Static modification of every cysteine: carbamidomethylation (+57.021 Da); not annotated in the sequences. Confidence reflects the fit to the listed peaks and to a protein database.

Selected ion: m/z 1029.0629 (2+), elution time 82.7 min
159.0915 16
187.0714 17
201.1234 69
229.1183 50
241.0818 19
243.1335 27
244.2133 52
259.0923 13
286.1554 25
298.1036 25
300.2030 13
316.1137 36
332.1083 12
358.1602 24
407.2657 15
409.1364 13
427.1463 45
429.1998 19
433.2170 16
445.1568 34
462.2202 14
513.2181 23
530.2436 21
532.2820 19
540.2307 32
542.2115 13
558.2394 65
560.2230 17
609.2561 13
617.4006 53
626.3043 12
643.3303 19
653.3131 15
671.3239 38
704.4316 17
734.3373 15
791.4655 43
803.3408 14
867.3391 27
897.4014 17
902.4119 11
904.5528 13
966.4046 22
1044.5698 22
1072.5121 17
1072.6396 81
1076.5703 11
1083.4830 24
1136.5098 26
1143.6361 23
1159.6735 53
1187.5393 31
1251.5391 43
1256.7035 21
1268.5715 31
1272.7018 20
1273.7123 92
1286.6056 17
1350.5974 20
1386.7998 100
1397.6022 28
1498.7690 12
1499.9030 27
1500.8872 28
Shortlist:
1) EGEELIINSPAISSPIFLK, high, 99%
Elemental formula: C94H153N21O30
Theoretical neutral mass: 2056.1092 Da
Precursor mass error: +1.0 ppm
Intensity explained: 53%
Backbone bonds with an ion: 13 of 18
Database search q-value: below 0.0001
Assigned peaks:
1386.7998,y13
1273.7123,y12
1072.6396,y10
201.1234,int. IS
558.2394,b5
1159.6735,y11
617.4006,y5
427.1463,b4-H2O
791.4655,y7
671.3239,b6
316.1137,b3
445.1568,b4
540.2307,b5-H2O
243.1335,int. EL
298.1036,b3-H2O
530.2436,a5
429.1998,int. GEEL
241.0818,int. EE-H2O
643.3303,a6
704.4316,y6
187.0714,b2
407.2657,y3
653.3131,b6-H2O
904.5528,y8
259.0923,int. EE
Probably co-isolated: DLESDFVDGLVEEM[Oxidation]GEEK (2+, m/z 1028.95): b2 229.1183, b3 358.1602, y4 462.2202, b5 560.2230, y5 609.2561, y7 867.3391, y8 966.4046, y10 1136.5098, y11 1251.5391

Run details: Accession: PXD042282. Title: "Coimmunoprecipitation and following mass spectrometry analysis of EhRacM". Sampled organism(s): Entamoeba histolytica HM-1:IMSS. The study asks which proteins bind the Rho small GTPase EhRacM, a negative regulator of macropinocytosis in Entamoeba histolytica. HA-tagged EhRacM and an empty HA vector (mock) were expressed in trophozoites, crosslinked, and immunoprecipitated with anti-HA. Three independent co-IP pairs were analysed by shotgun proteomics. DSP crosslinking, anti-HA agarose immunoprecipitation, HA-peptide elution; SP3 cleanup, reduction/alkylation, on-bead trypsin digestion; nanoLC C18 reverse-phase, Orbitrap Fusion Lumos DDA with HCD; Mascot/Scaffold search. Peptides were generated by digestion with trypsin. MS instrument: Orbitrap Fusion Lumos.